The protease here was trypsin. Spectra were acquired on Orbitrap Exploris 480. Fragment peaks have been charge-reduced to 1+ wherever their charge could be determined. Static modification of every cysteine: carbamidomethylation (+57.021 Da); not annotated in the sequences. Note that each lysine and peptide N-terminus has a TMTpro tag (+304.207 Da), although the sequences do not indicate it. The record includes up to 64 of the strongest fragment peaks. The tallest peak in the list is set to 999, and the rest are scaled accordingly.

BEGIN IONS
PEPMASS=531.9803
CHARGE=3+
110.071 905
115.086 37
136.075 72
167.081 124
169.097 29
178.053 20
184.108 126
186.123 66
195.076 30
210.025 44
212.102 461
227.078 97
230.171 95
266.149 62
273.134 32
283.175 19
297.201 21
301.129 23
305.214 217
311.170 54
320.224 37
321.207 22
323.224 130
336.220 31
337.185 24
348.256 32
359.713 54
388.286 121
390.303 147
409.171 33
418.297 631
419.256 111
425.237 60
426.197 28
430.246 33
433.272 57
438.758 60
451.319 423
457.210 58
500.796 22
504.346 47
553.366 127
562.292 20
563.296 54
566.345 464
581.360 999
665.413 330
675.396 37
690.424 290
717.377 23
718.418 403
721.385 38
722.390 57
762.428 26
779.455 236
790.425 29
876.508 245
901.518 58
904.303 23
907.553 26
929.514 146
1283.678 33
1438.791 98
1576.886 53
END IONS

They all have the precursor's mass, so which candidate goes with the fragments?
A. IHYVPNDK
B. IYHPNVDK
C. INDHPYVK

Answer B: IYHPNVDK. Compare the matched b and y ions: 7 for A, 11 for B and 2 for C.

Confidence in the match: 0.99
Fragment matches: 581.360 b2 | 110.071 immonium H | 418.297 b1 | 566.345 y2 | 212.102 int PN | 451.319 y1 | 718.418 b3 | 665.413 y3 | 690.424 a3 | 876.508 y5 | 779.455 y4 | 305.214 tag ion | 390.303 a1 | 929.514 b5 | 553.366 a2 | 184.108 int PN-CO | 136.075 immonium Y | 438.758 y5++ | 901.518 a5 | 311.170 int PNV | 359.713 b3++ | 430.246 y5-NH3++ | 273.134 int YH-CO | 426.197 int PNVD | 762.428 y4-NH3 | 301.129 int YH